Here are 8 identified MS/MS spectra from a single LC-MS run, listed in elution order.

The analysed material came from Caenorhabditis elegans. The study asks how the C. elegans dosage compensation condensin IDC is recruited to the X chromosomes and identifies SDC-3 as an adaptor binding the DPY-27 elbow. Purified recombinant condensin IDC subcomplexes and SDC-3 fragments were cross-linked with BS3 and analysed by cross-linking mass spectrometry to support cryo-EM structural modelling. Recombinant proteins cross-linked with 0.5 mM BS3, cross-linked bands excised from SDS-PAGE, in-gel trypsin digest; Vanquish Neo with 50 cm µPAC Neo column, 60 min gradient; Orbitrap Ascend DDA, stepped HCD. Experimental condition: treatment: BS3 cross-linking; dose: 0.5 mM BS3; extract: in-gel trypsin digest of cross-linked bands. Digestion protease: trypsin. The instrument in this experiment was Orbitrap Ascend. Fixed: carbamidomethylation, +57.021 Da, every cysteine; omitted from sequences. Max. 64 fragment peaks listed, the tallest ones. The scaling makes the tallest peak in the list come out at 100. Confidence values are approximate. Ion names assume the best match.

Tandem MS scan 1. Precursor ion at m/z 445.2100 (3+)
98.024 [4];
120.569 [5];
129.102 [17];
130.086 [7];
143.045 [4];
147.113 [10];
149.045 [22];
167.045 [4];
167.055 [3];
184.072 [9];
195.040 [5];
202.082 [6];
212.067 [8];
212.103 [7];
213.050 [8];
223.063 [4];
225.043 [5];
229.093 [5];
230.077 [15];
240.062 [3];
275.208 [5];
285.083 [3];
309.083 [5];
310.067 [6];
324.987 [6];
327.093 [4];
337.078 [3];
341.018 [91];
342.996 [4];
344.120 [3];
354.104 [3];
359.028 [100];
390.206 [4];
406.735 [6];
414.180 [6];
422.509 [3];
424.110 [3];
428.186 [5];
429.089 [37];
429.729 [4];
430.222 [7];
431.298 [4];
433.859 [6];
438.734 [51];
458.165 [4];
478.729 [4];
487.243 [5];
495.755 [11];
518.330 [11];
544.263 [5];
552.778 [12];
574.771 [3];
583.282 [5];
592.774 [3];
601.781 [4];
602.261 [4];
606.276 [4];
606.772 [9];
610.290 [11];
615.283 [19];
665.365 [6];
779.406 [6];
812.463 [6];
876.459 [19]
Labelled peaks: {"438.734": "y8++", "876.459": "y8+", "129.102": "y1-H2O+", "230.077": "b2+", "552.778": "y10++", "518.330": "y5+", "610.290": "y11++", "495.755": "y9++", "147.113": "y1+", "212.067": "b2-H2O+", "213.050": "b2-NH3+", "430.222": "y8-NH3++", "130.086": "y1-NH3+", "779.406": "y7+", "202.082": "a2+", "812.463": "y8-CH4SO+", "406.735": "y8-CH4SO++", "665.365": "y6+", "487.243": "y9-NH3++", "544.263": "y10-NH3++", "275.208": "y2+", "601.781": "y11-NH3++", "327.093": "b3-NH3+", "429.729": "y8-H2O++", "431.298": "y4+", "602.261": "int. PNM[Oxidation]SGV", "390.206": "y7++", "458.165": "b4+", "344.120": "b3+"}
Best candidate: NDNNPNM[Oxidation]SGVKK
Estimated probability: 0.99
Close rivals: none in contention
Chemical formula: C52H88N18O21S
Intensity explained: 39%

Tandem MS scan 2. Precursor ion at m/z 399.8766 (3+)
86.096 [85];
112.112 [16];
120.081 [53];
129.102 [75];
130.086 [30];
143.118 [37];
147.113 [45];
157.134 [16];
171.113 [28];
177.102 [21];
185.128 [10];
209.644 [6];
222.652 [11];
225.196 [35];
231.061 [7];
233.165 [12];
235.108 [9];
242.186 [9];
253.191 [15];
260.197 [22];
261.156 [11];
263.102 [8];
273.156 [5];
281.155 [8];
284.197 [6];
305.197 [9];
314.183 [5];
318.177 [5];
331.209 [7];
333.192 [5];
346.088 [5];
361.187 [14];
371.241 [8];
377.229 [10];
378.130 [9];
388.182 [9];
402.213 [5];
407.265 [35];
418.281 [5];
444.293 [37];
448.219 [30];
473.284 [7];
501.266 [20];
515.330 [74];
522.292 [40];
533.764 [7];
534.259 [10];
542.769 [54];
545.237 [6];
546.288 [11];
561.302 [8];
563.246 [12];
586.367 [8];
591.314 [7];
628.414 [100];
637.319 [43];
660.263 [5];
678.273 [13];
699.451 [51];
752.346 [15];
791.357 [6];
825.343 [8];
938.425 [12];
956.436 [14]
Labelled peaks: {"86.096": "Imm-L/I", "129.102": "y1-H2O+", "542.769": "y9++", "120.081": "Imm-F", "147.113": "y1+", "637.319": "y5+", "522.292": "y4+", "407.265": "y3+", "448.219": "int. KGFD", "130.086": "y1-NH3+", "260.197": "y2+", "752.346": "y6+", "956.436": "y8+", "938.425": "b8+", "534.259": "y9-NH3++", "378.130": "int. FDD", "242.186": "b2+", "561.302": "b5+", "281.155": "b5++", "533.764": "y9-H2O++", "791.357": "b7+", "333.192": "int. KGF", "346.088": "int. DDD"}
Best candidate: IKGFDDDFIK
Estimated probability: 0.99
Close rivals: none in contention
Chemical formula: C56H84N12O17
Intensity explained: 48%

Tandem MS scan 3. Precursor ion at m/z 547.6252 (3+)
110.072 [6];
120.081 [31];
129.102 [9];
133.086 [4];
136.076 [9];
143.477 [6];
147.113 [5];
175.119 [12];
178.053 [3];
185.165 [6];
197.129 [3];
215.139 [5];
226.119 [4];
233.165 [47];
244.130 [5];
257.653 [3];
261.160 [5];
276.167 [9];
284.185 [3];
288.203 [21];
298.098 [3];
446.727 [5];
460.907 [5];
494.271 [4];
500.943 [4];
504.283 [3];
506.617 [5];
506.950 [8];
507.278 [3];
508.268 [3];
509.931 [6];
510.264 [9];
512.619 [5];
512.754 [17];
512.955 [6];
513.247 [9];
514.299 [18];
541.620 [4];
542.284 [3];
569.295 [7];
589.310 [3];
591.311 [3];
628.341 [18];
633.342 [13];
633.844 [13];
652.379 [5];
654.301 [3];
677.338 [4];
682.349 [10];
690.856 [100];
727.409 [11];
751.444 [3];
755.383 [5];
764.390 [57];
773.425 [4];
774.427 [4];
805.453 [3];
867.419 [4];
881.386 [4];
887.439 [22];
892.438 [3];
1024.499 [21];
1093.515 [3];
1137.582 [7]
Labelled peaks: {"690.856": "y11++", "764.390": "y12++", "233.165": "a2+", "120.081": "Imm-F", "887.439": "y7+", "1024.499": "y8+", "288.203": "y2+", "628.341": "y5+", "514.299": "y4+", "512.754": "y8++", "633.844": "y10++ M+1", "633.342": "y10++", "175.119": "y1+", "727.409": "y6+", "682.349": "y11-NH3++", "510.264": "y12+++ M+1", "1137.582": "y9+", "569.295": "y9++", "509.931": "y12+++", "110.072": "Imm-H", "460.907": "y11+++", "244.130": "b4-NH3++", "261.160": "b2+", "755.383": "y12-H2O++", "541.620": "prec-H2O+++", "494.271": "int. DKIH", "677.338": "b11++", "257.653": "y4++", "298.098": "int. HC", "504.283": "b4+"}
Best candidate: LFDKIHCVNPEIR
Estimated probability: 0.99
Close rivals: none in contention
Chemical formula: C73H117N21O20S
Intensity explained: 75%

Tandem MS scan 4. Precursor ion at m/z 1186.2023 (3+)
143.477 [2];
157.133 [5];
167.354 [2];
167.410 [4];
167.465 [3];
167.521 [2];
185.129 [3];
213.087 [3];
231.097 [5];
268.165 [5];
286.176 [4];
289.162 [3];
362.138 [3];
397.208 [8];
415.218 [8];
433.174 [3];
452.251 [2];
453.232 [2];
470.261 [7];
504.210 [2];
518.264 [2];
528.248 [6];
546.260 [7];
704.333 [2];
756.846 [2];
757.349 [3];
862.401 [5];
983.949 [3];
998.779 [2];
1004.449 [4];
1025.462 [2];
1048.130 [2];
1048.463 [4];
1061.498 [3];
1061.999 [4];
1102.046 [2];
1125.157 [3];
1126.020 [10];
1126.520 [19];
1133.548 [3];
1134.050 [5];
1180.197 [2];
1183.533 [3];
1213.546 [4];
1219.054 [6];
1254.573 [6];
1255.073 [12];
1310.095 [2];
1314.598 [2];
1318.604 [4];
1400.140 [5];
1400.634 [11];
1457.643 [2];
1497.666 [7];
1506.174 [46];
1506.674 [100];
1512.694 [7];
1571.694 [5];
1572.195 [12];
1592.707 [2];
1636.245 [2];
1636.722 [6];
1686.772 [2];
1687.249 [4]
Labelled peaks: {"1506.674": "y27++ M+1", "1506.174": "y27++", "1126.520": "y10+", "1255.073": "y23++ M+1", "1572.195": "y28++ M+1", "1400.634": "y25++ M+1", "1126.020": "y20++", "397.208": "b4-H2O+", "415.218": "b4+", "1512.694": "y14+", "1497.666": "y27-NH3++", "546.260": "b5+", "528.248": "b5-H2O+", "1219.054": "y22++", "1254.573": "y23++", "231.097": "int. TE", "1400.140": "y25++", "862.401": "y8+", "157.133": "a2+", "1571.694": "y28++", "268.165": "b3-H2O+", "1318.604": "y24++", "1061.999": "y19++ M+1", "286.176": "b3+", "1213.546": "y11+", "362.138": "int. TEM", "1183.533": "y21++", "213.087": "int. PD", "757.349": "y14++ M+1", "289.162": "y2+", "1061.498": "y19++", "185.129": "b2+", "1314.598": "y12+", "1025.462": "y9+", "756.846": "y14++", "1457.643": "y26++", "518.264": "a5+", "1310.095": "y24-NH3++", "704.333": "y6+", "504.210": "int. PDYQ", "1180.197": "prec-H2O+++"}
Best candidate: ALTEMPDYQAADERPNNQPTTSTYGTANTENR
Estimated probability: 0.99
Close rivals: none in contention
Chemical formula: C146H226N44O58S
Intensity explained: 83%

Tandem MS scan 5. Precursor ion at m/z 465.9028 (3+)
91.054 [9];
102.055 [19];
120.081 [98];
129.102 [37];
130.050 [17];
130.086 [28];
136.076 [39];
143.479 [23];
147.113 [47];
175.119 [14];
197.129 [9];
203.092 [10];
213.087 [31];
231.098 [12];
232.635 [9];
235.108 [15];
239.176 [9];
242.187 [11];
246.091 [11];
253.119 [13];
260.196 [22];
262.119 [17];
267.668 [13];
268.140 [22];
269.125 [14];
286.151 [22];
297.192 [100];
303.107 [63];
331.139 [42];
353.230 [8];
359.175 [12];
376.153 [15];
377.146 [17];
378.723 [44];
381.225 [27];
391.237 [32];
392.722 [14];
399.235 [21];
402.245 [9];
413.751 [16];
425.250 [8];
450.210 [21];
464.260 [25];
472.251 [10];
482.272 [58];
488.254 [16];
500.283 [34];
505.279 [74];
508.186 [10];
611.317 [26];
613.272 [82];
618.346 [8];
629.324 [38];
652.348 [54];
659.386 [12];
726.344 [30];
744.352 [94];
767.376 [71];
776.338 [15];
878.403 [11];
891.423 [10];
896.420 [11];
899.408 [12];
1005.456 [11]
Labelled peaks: {"120.081": "Imm-F", "744.352": "b6+", "505.279": "y4+", "767.376": "y6+", "482.272": "b4-H2O+", "652.348": "y5+", "147.113": "y1+", "629.324": "b5+", "129.102": "y1-H2O+", "500.283": "b4+", "391.237": "y3+", "213.087": "int. TE-H2O", "726.344": "b6-H2O+", "130.086": "y1-NH3+", "381.225": "b3-H2O+", "611.317": "b5-H2O+", "268.140": "b2-H2O+", "260.196": "y2+", "286.151": "b2+", "399.235": "b3+", "102.055": "a1+", "377.146": "int. DFN", "262.119": "int. FN", "488.254": "y4-NH3+", "269.125": "b2-NH3+", "231.098": "int. TE", "359.175": "int. NML", "246.091": "int. NM", "1005.456": "b8+", "242.187": "y2-H2O+", "896.420": "y7+", "878.403": "y7-H2O+", "508.186": "int. DFNM", "891.423": "b7+"}
Best candidate: ERITEDFNMLK
Estimated probability: 0.99
Close rivals: none in contention
Chemical formula: C60H98N16O20S
Intensity explained: 60%

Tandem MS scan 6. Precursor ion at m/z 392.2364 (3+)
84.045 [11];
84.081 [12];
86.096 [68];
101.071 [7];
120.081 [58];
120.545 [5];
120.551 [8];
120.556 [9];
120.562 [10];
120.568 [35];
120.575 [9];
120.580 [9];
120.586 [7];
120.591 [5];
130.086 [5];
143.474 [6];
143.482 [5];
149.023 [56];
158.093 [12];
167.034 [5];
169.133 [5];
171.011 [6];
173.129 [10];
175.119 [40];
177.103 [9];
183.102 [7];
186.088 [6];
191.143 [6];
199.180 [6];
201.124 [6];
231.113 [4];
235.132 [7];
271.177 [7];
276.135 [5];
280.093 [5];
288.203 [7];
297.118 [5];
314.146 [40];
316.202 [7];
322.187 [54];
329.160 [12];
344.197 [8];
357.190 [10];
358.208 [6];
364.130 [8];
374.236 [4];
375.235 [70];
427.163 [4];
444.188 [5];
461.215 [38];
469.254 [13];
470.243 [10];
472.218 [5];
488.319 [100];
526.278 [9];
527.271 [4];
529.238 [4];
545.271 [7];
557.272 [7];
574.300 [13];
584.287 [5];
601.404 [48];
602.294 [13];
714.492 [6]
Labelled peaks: {"488.319": "y4+", "375.235": "y3+", "86.096": "Imm-L/I", "120.081": "Imm-F", "601.404": "y5+", "314.146": "b3+", "175.119": "y1+", "461.215": "b4+", "574.300": "b5+", "158.093": "a2+", "84.045": "Imm-Q-NH3", "173.129": "int. IS-CO", "101.071": "Imm-Q", "557.272": "b5-NH3+", "288.203": "y2+", "271.177": "y2-NH3+", "714.492": "y6+", "358.208": "y3-NH3+", "186.088": "b2+", "201.124": "int. IS", "297.118": "b3-NH3+", "276.135": "int. QF", "444.188": "b4-NH3+"}
Best candidate: NAQFIIISLR
Estimated probability: 0.99
Close rivals: none in contention
Chemical formula: C54H91N15O14
Intensity explained: 58%

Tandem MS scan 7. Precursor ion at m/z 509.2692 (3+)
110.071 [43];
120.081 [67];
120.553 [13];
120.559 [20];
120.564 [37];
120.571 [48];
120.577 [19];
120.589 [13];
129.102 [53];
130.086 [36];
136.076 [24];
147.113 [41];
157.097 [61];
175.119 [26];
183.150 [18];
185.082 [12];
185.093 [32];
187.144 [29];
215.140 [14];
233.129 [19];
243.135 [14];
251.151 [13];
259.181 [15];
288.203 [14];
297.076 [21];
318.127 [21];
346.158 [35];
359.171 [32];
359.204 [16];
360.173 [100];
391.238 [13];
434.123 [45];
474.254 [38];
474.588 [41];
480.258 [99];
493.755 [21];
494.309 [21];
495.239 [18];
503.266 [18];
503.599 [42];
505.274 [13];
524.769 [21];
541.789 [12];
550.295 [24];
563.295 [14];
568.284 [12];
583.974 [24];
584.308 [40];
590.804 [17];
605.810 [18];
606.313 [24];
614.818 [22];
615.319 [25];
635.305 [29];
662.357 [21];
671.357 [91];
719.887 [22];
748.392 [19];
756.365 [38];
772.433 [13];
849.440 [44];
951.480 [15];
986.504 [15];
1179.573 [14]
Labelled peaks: {"480.258": "y12+++", "671.357": "y11++", "157.097": "a2+", "129.102": "y1-H2O+", "849.440": "y7+", "110.071": "Imm-H", "503.599": "prec-NH3+++", "147.113": "y1+", "130.086": "y1-NH3+", "185.093": "b2+", "635.305": "y5+", "615.319": "y10++ M+1", "606.313": "y10-H2O++ M+1", "550.295": "y9++", "614.818": "y10++", "719.887": "y12++", "662.357": "y11-H2O++", "493.755": "y8++", "748.392": "y6+", "503.266": "prec-H2O+++", "605.810": "y10-H2O++", "986.504": "y8+", "391.238": "y3+", "541.789": "y9-NH3++", "568.284": "b10++"}
Best candidate: SPLEIHTIEDMIK
Estimated probability: 0.99
Close rivals: none in contention
Chemical formula: C67H112N16O22S
Intensity explained: 45%

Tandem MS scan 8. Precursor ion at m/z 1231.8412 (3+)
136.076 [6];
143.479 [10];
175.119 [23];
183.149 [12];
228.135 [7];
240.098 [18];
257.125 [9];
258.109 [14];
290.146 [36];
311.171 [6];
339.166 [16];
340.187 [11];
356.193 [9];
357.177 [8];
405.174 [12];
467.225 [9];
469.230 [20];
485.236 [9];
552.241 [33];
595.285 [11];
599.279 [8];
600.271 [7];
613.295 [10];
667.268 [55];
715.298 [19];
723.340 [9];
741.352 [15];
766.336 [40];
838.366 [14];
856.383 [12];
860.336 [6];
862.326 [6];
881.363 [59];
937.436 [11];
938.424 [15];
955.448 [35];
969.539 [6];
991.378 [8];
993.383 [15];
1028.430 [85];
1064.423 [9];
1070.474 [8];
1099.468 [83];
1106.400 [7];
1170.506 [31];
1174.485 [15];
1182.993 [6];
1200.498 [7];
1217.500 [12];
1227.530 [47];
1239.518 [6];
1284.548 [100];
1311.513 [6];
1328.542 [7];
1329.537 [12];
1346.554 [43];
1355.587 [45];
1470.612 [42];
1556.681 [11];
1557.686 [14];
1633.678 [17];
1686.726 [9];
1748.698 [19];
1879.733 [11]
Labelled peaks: {"1284.548": "y12+", "1028.430": "y8+", "1099.468": "y9+", "881.363": "y7+", "667.268": "y5+", "1227.530": "y11+", "1355.587": "y13+", "1346.554": "b11+", "1470.612": "y14+", "766.336": "y6+", "290.146": "y2+", "955.448": "b8+", "552.241": "y4+", "1170.506": "y10+", "175.119": "y1+", "469.230": "int. EPIE", "1748.698": "y16+", "715.298": "int. PIEEMD", "240.098": "b2-H2O+", "1633.678": "y15+", "339.166": "b3-H2O+", "1174.485": "y21++", "741.352": "b6+", "938.424": "b8-NH3+", "1557.686": "b13+ M+1", "838.366": "b7-H2O+", "258.109": "b2+", "1217.500": "b10+", "405.174": "y3+", "856.383": "b7+", "1329.537": "b11-NH3+", "340.187": "int. EPI", "595.285": "b5-H2O+", "937.436": "b8-H2O+", "1879.733": "y17+", "1556.681": "b13+", "613.295": "b5+", "257.125": "int. QQ", "485.236": "b4+", "723.340": "b6-H2O+", "467.225": "b4-H2O+", "356.193": "int. QVQ", "1070.474": "b9+", "357.177": "b3+", "228.135": "int. QV", "1328.542": "b11-H2O+", "600.271": "int. PIEEM", "136.076": "Imm-Y"}
Best candidate: EQVQQQDVDM[Oxidation]EPIEEMDYDAGGAAFDVDFDDR
Estimated probability: 0.99
Close rivals: none in contention
Chemical formula: C154H225N39O63S2
Intensity explained: 90%